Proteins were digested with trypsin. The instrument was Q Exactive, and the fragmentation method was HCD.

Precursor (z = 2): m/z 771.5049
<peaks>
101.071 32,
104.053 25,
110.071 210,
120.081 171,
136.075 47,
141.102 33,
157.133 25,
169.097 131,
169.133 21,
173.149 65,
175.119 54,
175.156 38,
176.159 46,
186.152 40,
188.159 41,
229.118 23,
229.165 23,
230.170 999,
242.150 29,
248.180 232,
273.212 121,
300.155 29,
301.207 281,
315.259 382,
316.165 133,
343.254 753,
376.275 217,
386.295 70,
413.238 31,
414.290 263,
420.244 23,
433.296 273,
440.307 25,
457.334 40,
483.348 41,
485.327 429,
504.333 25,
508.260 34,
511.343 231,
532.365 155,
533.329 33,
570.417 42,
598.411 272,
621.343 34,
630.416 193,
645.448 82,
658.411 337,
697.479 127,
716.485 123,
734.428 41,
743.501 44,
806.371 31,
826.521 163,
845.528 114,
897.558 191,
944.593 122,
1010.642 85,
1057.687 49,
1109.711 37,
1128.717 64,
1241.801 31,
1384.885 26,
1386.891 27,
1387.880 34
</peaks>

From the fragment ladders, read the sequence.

The precursor appears at m/z 771.5049 with charge 2+; its neutral mass is 1540.995 Da.

y ladder, read from the C-terminal end, beginning with water plus a proton (19.018):
y1 376.275: +357.257 = K(+229.16)
y2 433.296: +57.021 = G
y3 532.365: +99.069 = V
y4 645.448: +113.083 = L/I
y5 716.485: +71.037 = A
y6 845.528: +129.043 = E
y7 944.593: +99.065 = V
y8 1057.687: +113.094 = L/I
y9 1128.717: +71.030 = A
y10 1241.801: +113.084 = L/I
End of the y ladder to MH+: 300.20 = A with the terminal +229.16

b ladder, read from the N-terminal end, beginning with a proton (1.007):
b1 301.207: +300.200 = A with the terminal +229.16
b2 414.290: +113.083 = L/I
b3 485.327: +71.037 = A
b4 598.411: +113.084 = L/I
b5 697.479: +99.068 = V
b6 826.521: +129.042 = E
b7 897.558: +71.037 = A
b8 1010.642: +113.084 = L/I
b9 1109.711: +99.069 = V
From: last b ion; to: whole peptide (MH+ - H2O); difference: 414.28 = perhaps G + K(+229.16) (order unknown)

Match: [+229.1629]-ALAIVEALVGK[+229.1629], calculated mass 1540.996 Da. The ladders do not distinguish L from I.

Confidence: 99%
Ions assigned: intact tag 230.17 | b3 485.33 | b1 301.21 | y2 433.30 | b4 598.41 | b2 414.29 | y1 376.28 | b7 897.56 | b6 826.52 | y3 532.37 | b5 697.48 | y5 716.49 | y7 944.59 | a1 273.21 | y6 845.53 | b8 1010.64 | y4 645.45 | a2 386.30 | y9 1128.72 | y8 1057.69 | a4 570.42 | a3 457.33 | b9 1109.71 | y10 1241.80 | internal-AIVE 413.24 | internal-VEA 300.16 | internal-VE 229.12